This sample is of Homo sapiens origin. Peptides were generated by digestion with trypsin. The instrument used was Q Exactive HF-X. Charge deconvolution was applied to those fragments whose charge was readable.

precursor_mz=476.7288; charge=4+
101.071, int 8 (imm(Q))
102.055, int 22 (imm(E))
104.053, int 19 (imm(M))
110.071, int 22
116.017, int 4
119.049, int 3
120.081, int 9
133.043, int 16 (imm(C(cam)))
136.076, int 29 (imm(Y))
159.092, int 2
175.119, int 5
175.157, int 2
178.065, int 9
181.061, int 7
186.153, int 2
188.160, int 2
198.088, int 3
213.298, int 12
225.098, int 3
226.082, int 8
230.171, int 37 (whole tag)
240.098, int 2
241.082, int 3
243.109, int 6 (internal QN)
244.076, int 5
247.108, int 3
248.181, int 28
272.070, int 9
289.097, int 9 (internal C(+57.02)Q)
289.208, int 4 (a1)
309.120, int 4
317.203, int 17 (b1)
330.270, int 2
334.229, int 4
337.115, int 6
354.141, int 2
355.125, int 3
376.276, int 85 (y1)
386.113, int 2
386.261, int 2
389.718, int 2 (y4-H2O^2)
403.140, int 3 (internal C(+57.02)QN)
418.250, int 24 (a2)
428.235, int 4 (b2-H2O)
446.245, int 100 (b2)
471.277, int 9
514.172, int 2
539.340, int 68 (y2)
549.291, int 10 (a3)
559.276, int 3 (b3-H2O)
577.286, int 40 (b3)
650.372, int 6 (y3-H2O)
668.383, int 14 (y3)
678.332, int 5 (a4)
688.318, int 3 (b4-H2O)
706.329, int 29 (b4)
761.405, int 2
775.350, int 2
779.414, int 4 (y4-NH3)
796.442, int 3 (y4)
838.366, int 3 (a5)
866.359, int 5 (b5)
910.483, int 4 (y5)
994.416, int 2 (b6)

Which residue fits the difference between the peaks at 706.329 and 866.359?
The separation is 160.030, consistent with cysteine (C) with carbamidomethylation at residue mass 160.031.

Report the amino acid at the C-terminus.
Lysine, i.e. K.

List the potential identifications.
(+229.16)-SEMEC(+57.02)QNQEYK(+229.16)
Certainty: 99%

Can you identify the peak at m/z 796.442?
It is y4 at m/z 796.442: the last 4 residues (QEYK), charge 1+.

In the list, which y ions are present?
y1, y2, y3, y4 and y5.

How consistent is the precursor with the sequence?
theoretical_mz=476.7287; error=+0.2 ppm.